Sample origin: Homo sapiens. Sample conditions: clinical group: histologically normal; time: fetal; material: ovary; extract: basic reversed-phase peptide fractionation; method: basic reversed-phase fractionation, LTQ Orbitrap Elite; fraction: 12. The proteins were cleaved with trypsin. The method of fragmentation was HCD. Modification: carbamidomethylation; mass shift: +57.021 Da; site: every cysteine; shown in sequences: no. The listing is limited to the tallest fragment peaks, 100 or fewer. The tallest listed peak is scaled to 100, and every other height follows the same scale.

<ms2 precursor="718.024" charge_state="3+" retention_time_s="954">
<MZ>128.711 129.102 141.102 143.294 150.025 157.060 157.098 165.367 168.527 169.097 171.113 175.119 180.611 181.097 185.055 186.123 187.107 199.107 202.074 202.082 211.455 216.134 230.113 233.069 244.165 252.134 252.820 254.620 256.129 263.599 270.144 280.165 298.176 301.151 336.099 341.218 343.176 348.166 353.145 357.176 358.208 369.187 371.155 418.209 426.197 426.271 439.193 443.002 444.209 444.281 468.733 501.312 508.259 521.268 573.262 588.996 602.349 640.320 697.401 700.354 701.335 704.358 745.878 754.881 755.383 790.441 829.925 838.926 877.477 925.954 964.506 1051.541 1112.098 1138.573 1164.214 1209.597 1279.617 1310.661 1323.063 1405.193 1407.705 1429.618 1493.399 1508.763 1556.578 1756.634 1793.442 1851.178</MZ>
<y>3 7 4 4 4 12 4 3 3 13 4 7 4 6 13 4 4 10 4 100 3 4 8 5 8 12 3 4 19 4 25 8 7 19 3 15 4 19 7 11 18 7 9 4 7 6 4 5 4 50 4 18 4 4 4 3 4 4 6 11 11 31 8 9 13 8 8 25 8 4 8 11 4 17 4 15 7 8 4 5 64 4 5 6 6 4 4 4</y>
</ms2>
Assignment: SNVSSPATPTASSSSSTTPTRK via the M+1 peak
Estimated confidence: 90%
Modified residues: none; Chemical formula: C86H147N27O37; Calculated mass: 2150.0451 Da; Intensity explained: 59%; Source protein: TP53-binding protein 1 (TP53BP1, Q12888); Observed mass: 2151.050 Da (M+1 peak); Residues whose order the peaks leave open: S1-N2, P6-A7, S16-T18, P19-K22
Assignments: y1-18 (129.10) | int PA-28 (141.10) | int PA (169.10) | int TP-28 (171.11) | int TP-18 (181.10) | b2-17 (185.06) | int VS (187.11) | int TP (199.11) | b2 (202.08) | int PAT-18 (252.13) | int SPA (256.13) | int PAT (270.14) | b3 (301.15) | int SPAT (357.18) | b4-17 (371.16) | int PTASS (444.21) | y4 (501.31) | y14^2 (704.36) | y15-18^2 (745.88) | y15^2 (754.88) | y15^2 M+1 (755.38) | y7 (790.44) | y17-18^2 (829.93) | y17^2 (838.93) | y8 (877.48) | y19^2 (925.95) | y9 (964.51) | y10 (1051.54) | y11 (1138.57) | y12 (1209.60) | y13 (1310.66) | y14 (1407.71) | y15 (1508.76)